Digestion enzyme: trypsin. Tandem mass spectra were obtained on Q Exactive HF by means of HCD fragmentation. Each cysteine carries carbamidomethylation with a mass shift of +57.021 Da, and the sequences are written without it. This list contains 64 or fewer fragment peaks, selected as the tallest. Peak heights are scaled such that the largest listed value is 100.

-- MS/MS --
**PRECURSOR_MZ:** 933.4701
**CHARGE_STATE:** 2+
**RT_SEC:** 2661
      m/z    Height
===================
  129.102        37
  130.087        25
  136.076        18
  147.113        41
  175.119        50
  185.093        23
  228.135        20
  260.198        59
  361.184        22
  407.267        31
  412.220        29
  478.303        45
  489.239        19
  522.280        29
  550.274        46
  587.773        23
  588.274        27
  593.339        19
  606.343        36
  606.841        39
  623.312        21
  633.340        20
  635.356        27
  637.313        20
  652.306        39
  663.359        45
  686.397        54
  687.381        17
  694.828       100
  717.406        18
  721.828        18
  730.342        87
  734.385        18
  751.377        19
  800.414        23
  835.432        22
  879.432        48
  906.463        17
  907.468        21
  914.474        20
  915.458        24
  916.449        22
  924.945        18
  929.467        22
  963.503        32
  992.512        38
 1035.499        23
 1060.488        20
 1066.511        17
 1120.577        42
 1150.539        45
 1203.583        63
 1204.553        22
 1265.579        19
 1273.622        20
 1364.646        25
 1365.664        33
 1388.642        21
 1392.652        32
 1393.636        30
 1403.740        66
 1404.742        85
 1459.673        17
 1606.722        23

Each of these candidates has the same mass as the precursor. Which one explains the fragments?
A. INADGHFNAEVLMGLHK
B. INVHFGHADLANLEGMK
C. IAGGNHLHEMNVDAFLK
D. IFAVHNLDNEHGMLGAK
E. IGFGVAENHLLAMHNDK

IAGGNHLHEMNVDAFLK, option C. For the b and y ions, the match counts are 2 for A, 2 for B, 20 for C, 1 for D and 2 for E.

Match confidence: very high, 99%
Matched peaks: 129.102 y1-H2O | 130.087 y1-NH3 | 147.113 y1 | 260.198 y2 | 407.267 y3 | 478.303 y4 | 522.280 a6 | 550.274 b6 | 587.773 b11++ | 588.274 b11++ iso1 | 593.339 y5 | 637.313 b12++ | 663.359 b7 | 694.828 b13++ | 721.828 b14-NH3++ | 730.342 b14++ | 800.414 b8 | 924.945 parent-NH3++ | 929.467 b9 | 1060.488 b10 | 1066.511 y9 | 1203.583 y10 | 1273.622 b12 | 1388.642 b13 | 1459.673 b14 | 1606.722 b15
Probable second peptide in the scan: RSEIFTTAEDNQPSVQIQVYQGER, 3+, precursor 932.46. Ions: 175.119 y1 | 361.184 y3 | 489.239 y4 | 633.340 b5 | 652.306 y5 | 734.385 b6 | 751.377 y6 | 835.432 b7 | 879.432 y7 | 992.512 y8 | 1120.577 y9 | 1150.539 b10